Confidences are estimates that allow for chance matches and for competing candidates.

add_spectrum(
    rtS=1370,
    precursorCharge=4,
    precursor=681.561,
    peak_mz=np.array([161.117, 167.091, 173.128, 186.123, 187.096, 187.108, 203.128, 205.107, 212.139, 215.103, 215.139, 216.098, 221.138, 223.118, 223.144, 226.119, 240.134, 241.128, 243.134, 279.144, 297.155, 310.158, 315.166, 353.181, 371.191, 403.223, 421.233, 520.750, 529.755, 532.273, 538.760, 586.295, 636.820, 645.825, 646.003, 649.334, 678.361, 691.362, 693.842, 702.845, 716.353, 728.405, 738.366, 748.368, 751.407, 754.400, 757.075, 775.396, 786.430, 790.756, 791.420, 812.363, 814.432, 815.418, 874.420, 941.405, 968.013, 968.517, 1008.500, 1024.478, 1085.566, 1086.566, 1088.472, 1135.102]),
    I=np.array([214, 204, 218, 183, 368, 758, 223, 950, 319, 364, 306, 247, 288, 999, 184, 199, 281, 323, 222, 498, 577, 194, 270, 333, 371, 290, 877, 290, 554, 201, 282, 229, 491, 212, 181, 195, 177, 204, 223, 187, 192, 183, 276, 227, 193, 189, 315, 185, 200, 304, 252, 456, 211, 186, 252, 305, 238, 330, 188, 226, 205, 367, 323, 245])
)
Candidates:
1) SAHEQHAITTLTNAC[Carbamidomethyl]FESSNMM[Oxidation]VK (prob. 50%)
2) SAHEQHAITTLTNAC[Carbamidomethyl]FESSNM[Oxidation]MVK (prob. 40%)
Protein: Tubulin alpha-4 chain (alphaTub67C, P06606) | Residues: 292-315 | Species: Drosophila melanogaster
Labelled peaks (first sequence):
812.363 → y7
941.405 → y8 +E
1088.472 → y9 +F
874.420 → b8
538.760 → b10^2 +TT
645.825 → b12^2 +LT
702.845 → b13^2 +N
738.366 → b14^2 +A
748.368 → y7-CH4SO
1024.478 → y9-CH4SO
529.755 → b10-H2O^2
586.295 → b11-H2O^2
636.820 → b12-H2O^2
693.842 → b13-H2O^2

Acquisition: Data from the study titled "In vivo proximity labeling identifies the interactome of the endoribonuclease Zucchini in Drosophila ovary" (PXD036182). In terms of species, the sample is from Drosophila melanogaster. Conditions of this sample: material: ovary; genotype: transgenic Zucchini-TurboID; treatment: bait: Zucchini-TurboID; extract: streptavidin-enriched biotinylated peptides. Digestion: trypsin. MS instrument: Orbitrap Eclipse | fragmentation: HCD.